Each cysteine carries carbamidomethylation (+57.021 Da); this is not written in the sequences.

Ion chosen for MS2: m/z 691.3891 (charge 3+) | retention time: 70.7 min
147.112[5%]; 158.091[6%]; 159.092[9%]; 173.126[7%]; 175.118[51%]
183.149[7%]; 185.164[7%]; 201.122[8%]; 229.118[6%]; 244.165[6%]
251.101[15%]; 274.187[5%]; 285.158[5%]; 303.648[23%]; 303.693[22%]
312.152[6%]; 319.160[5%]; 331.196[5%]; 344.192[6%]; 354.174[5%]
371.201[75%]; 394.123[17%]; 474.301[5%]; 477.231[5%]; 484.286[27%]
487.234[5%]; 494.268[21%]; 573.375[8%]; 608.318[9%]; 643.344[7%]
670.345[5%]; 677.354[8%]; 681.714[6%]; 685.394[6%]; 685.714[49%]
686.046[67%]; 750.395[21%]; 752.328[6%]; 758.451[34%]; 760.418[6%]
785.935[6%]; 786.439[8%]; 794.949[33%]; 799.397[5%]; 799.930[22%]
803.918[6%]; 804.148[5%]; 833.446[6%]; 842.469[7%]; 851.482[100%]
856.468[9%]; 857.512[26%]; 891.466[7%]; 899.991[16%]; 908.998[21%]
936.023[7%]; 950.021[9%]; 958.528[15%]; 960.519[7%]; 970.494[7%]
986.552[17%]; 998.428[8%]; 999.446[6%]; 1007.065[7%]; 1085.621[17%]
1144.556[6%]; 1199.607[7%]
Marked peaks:
- y1, 175.118
- y2, 274.187
- y4, 474.301
- y5, 573.375
- y7, 758.451
- y8, 857.512
- y9, 986.552
- y10, 1085.621
- y14(2+), 794.949
- y15(2+), 851.482
- y16(2+), 908.998
- y17(2+), 958.528
- b3, 371.201
- b4, 484.286
- b8(2+), 494.268
- b10(2+), 608.318
- b13(2+), 750.395
- b14(2+), 799.930
- b15(2+), 856.468
- b16(2+), 899.991
- y1-NH3, 158.091
- y3-NH3, 344.192
- y14-H2O(2+), 785.935
- y14-NH3(2+), 786.439
- y15-H2O(2+), 842.469
- y17-NH3(2+), 950.021
- b3-NH3, 354.174
- b8-NH3, 970.494
- b12-H2O(2+), 677.354
- b16-NH3(2+), 891.466
- precursor-H2O(3+), 685.394
- precursor-NH3(3+), 685.714
- int. IS-CO, 173.126
- int. IS, 201.122
- int. DI, 229.118
- int. SY, 251.101
- precursor-NH3(3+)+i, 686.046
Possible identities:
1. RVDIPSYRVEVGQVISVR (prob. 99%)
Calculated monoisotopic mass: 2071.1538 Da | Mass error: -4.0 ppm | Bond coverage: 13 of 17 | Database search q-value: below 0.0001 | Protein: Small ribosomal subunit protein uS4 (rpsD, P59133) | Organism: Streptococcus mutans | Precursor neutral mass: 2071.145 Da | Residues whose order the peaks leave open: P5-R8, G12-Q13

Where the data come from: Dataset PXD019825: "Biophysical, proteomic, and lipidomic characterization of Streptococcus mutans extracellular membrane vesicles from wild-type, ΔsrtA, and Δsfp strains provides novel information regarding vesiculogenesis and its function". Species of origin: Streptococcus mutans serotype C. Sample conditions: material: cytoplasmic membrane; medium: Terleckyj defined medium; genotype: wild type. The proteins had been digested by trypsin. These spectra were measured on Q Exactive HF.